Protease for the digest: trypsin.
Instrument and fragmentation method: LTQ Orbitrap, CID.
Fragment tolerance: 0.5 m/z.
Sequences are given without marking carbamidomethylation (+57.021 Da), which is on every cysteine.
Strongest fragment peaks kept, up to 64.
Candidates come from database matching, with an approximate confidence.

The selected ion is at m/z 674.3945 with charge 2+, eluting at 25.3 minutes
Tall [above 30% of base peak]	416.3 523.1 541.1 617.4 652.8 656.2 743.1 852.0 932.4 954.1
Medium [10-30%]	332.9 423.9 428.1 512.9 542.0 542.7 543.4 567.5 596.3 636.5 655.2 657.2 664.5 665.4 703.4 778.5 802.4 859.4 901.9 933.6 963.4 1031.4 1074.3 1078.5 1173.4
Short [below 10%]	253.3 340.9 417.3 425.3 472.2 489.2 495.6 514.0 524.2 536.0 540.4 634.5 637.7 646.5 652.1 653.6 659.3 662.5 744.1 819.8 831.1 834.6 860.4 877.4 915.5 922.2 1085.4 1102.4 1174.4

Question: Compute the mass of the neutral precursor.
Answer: It comes to 1346.774 Da, via (m/z − 1.00728) × 2.

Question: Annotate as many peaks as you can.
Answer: y4 (416.3); y7 (703.4); y8 (802.4); y9 (915.5); y10 (1078.5); b8 (932.4); b9 (1031.4); b10 (1102.4); b11 (1173.4); b2-NH3 (253.3); b10-NH3 (1085.4); a5 or y11²⁺ (617.4); prec-H2O²⁺ (665.4); y4 M+1 (417.3); b8 M+1 (933.6); b11 M+1 (1174.4)

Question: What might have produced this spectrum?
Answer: LRYLVATDVAAR
Assignment confidence: 99%

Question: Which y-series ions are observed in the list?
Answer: y4, y7, y8, y9 and y10.

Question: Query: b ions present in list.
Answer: b8, b9, b10 and b11.